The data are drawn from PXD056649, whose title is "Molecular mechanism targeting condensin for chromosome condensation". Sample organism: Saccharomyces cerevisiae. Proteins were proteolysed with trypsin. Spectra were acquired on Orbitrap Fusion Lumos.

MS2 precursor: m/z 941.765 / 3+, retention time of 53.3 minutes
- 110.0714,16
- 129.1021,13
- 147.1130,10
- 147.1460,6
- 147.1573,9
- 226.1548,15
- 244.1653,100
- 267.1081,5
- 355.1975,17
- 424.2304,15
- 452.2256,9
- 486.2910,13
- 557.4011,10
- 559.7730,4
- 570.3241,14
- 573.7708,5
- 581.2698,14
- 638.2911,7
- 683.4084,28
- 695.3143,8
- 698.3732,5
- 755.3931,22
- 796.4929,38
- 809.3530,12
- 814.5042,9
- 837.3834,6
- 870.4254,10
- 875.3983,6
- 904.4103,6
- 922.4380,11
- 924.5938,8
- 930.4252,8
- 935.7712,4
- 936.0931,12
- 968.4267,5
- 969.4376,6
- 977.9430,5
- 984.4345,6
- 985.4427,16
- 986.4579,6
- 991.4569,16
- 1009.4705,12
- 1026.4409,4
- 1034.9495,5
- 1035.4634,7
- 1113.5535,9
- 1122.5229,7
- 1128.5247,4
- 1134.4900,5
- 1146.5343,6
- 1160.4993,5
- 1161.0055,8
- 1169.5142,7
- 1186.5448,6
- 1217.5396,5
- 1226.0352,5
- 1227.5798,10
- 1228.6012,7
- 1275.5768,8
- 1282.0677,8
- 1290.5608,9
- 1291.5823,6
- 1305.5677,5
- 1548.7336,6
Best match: LSNHENNLSHESSFNKDDGPDLEPK - confident, 99%
Mods: none | Calculated monoisotopic mass: 2822.2743 Da | Cleavages seen: 18 of 24 | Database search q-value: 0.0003 | Protein match: Shugoshin (SGO1, Q08490) | Location: 161-185 | Observed mass: 2822.273 Da
Annotated peaks: 110.07 is imm(H); 129.10 is y1-H2O; 147.11 is y1; 226.15 is y2-H2O; 244.17 is y2; 267.11 is int. HE; 355.20 is y3-H2O; 424.23 is a4; 452.23 is b4; 486.29 is y4; 573.77 is b10^2; 581.27 is b5; 638.29 is b11^2; 695.31 is b6; 698.37 is y6; 755.39 is y7; 809.35 is b7; 870.43 is y8; 904.41 is b8-H2O; 922.44 is b8; 935.77 is precursor-H2O^3; 936.09 is precursor-NH3^3; 968.43 is y9-NH3; 969.44 is y9-NH3 isotope; 985.44 is y9; 991.46 is b9-H2O; 1009.47 is b9; 1026.44 is b18-NH3^2; 1034.95 is b18^2; 1113.55 is y10; 1128.52 is b10-H2O; 1146.53 is b10; 1160.50 is b21-H2O^2; 1161.01 is b21-NH3^2; 1169.51 is b21^2; 1186.54 is y21^2; 1217.54 is b22-NH3^2; 1226.04 is b22^2; 1227.58 is y11; 1275.58 is b11; 1282.07 is b23-NH3^2; 1290.56 is b23^2; 1548.73 is y14